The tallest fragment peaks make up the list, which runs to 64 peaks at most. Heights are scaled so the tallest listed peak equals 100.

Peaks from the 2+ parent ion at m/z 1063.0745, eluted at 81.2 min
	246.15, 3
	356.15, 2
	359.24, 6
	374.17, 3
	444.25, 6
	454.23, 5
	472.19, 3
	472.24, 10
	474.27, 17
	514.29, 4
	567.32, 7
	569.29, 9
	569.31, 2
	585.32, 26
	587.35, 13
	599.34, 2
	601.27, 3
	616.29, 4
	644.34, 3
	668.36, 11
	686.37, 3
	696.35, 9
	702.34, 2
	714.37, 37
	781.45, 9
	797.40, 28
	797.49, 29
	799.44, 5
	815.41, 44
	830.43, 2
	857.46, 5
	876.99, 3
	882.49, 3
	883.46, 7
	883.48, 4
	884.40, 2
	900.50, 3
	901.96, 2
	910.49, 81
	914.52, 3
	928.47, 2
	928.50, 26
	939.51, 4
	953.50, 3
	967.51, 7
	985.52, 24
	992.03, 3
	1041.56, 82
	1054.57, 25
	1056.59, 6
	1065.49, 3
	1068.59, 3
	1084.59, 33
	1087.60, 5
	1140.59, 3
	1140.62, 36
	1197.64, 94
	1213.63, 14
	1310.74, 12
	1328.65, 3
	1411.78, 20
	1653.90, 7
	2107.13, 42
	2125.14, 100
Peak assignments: 246.15 (y(2) +AR); 359.24 (y(3) +I); 474.27 (y(4) +D); 587.35 (y(5) +L); 797.49 (y(7) +PI); 1041.56 (y(9) +ED); 1140.62 (y(10) +V); 1197.64 (y(11) +G); 1310.74 (y(12) +L); 1411.78 (y(13) +T); 1653.90 (y(15) +LE); 876.99 (y(16)^2 +V); 992.03 (y(18)^2 +TE); 472.24 (b(5)); 585.32 (b(6) +L); 714.37 (b(7) +E); 815.41 (b(8) +T); 928.50 (b(9) +L); 985.52 (b(10) +G); 1084.59 (b(11) +V); 1213.63 (b(12) +E); 1328.65 (b(13) +D); 454.23 (b(5)-H2O); 567.32 (b(6)-H2O); 696.35 (b(7)-H2O); 797.40 (b(8)-H2O); 910.49 (b(9)-H2O); 967.51 (b(10)-H2O); 444.25 (a(5)); 686.37 (a(7)); 900.50 (a(9)); 1056.59 (a(11)); 1054.57 (parent-NH3^2); 2125.14 (parent)
Best hit: AATEVLETLGVEDPILDIAR (99%)
Modifications: none; Elemental formula: C93H157N23O33; Calculated mass: 2124.1314 Da; Error: +1.4 ppm; Intensity explained: 84%; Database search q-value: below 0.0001; Protein: Citrate synthase (SAMN05444388_103357, A0A1M5L6G4); Taxon: Flavobacterium johnsoniae

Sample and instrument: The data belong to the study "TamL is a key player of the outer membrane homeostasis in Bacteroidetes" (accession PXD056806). The specimen is from Flavobacterium johnsoniae. Protein cleavage by trypsin. The mass spectrometer was timsTOF Pro.